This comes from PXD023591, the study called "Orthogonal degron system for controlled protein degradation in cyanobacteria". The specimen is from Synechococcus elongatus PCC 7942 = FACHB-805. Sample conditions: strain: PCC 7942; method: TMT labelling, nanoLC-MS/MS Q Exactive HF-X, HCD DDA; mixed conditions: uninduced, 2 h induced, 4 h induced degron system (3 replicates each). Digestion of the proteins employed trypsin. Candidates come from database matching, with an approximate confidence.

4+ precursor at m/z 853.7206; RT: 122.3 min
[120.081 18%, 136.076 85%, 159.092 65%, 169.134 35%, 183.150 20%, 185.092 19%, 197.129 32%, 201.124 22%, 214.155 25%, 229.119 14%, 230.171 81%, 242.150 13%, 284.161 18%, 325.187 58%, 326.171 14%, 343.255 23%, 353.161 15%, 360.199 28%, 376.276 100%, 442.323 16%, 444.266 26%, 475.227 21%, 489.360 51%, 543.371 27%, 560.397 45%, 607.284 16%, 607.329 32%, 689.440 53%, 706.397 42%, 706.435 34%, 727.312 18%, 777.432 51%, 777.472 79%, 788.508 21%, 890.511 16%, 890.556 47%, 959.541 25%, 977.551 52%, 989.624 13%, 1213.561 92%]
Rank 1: [+229.1629]-VDYVALSPVQIISVATSLIPFLEHDDANR [90%]
PTMs: a TMT 6/10/11-plex tag on the N-terminus; Precursor mass error: +7.2 ppm; Backbone bonds with an ion: 10 of 28; Order taken from the database: V1-D2, P8-I19, P20-E23, H24-D25, A27-R29
Fragment assignments: 120.081 F immonium, 136.076 Y immonium, 230.171 intact tag, 284.161 int(SPV), 325.187 int(PVQ), 360.199 y3, 444.266 b2, 475.227 y4, 607.284 y10(2+), 607.329 b3, 706.397 b4, 727.312 y6, 777.432 b5, 890.511 b6, 959.541 b7-H2O, 977.551 b7, 1213.561 y10